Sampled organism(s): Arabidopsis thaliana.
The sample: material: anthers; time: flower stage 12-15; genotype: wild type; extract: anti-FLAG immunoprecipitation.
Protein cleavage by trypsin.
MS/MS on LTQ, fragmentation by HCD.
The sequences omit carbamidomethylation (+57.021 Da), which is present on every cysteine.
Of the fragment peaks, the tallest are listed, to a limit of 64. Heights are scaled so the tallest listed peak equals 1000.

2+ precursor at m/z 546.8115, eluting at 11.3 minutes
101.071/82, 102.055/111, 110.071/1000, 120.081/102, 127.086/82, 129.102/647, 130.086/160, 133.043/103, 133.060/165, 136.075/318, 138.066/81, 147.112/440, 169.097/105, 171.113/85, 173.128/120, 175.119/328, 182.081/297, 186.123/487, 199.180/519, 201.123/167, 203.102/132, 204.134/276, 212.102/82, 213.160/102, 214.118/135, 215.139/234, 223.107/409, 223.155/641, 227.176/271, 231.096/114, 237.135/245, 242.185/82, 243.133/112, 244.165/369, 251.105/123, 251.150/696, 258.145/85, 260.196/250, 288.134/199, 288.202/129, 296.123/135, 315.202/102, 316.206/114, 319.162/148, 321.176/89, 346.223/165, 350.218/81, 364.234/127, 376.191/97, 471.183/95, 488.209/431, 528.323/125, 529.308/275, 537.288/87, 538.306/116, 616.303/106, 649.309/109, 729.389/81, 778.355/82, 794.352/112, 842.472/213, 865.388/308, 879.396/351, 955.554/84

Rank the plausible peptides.
HLILKPNGSN
Confidence: confident, 99%
Alternatives: nothing close

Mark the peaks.
y1 = 133.060, y5 = 488.209, y6 = 616.303, y7 = 729.389, y8 = 842.472, y9 = 955.554, b2 = 251.150, b3 = 364.234, y5-NH3 = 471.183, b3-H2O = 346.223, a2 = 223.155, immonium H = 110.071

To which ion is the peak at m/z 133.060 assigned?
At m/z 133.060: y1, corresponding to the last residue (N), charge 1+.

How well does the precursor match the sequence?
From the calculated m/z, 546.8116, an error of -0.3 ppm follows.

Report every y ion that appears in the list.
y1, y5, y6, y7, y8 and y9.

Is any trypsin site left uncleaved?
No missed sites.